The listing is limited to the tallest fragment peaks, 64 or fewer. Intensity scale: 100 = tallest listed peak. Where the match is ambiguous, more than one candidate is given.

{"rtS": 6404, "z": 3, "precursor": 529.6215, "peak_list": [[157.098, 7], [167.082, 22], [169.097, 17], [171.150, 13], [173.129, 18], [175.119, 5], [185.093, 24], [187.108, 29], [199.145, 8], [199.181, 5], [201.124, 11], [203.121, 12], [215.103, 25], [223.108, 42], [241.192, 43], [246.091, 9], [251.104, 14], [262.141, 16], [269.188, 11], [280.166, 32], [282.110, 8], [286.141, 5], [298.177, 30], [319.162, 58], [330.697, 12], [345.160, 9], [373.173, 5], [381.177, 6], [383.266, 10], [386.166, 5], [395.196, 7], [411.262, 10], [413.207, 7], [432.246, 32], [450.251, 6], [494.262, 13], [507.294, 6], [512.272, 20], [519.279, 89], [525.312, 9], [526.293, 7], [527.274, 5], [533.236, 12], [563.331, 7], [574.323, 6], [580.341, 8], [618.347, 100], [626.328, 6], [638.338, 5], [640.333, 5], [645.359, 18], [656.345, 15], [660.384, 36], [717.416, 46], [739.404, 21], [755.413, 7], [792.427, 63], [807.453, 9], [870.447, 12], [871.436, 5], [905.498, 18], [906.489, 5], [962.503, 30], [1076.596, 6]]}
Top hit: VDPSLIGGMVVSIGDK
Posterior probability: 99%
Modified residues: none | Precursor mass error: +2.6 ppm | Bonds covered: 10 of 15 | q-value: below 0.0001 | From protein: Oligomycin sensitivity conferral protein (733114, Q1HPX3) | Protein positions: 173-188 | Measured neutral mass: 1585.843 Da | Residues whose order the peaks leave open: V1-D2, P3-L5, D15-K16
What each peak is: 157.10 (int(PS-CO)); 167.08 (int(PS-H2O)); 171.15 (int(VV-CO)); 173.13 (int(SL-CO)); 185.09 (int(PS)); 187.11 (a2+); 199.15 (int(VV)); 201.12 (int(SL)); 215.10 (b2+); 246.09 (int(GGM)); 262.14 (y2+); 280.17 (int(PSL-H2O)); 286.14 (int(IGD)); 298.18 (int(PSL)); 319.16 (y3+); 345.16 (int(GGMV)); 373.17 (int(SIGD)); 381.18 (b4-H2O+); 411.26 (int(PSLI)); 413.21 (int(DPSL)); 432.25 (y4+); 494.26 (b5-H2O+); 512.27 (b5+); 519.28 (y5+); 618.35 (y6+); 717.42 (y7+); 739.40 (b8+); 870.45 (b9+); 962.50 (y10+)

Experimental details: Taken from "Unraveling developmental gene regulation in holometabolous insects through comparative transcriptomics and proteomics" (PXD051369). The analysed material came from Bombyx mori. Experimental condition: material: whole animal; time: pupa, day 3 post-pupation; stage: pupa. The sample was digested using trypsin. Instrument and fragmentation method: Orbitrap Exploris 480, HCD.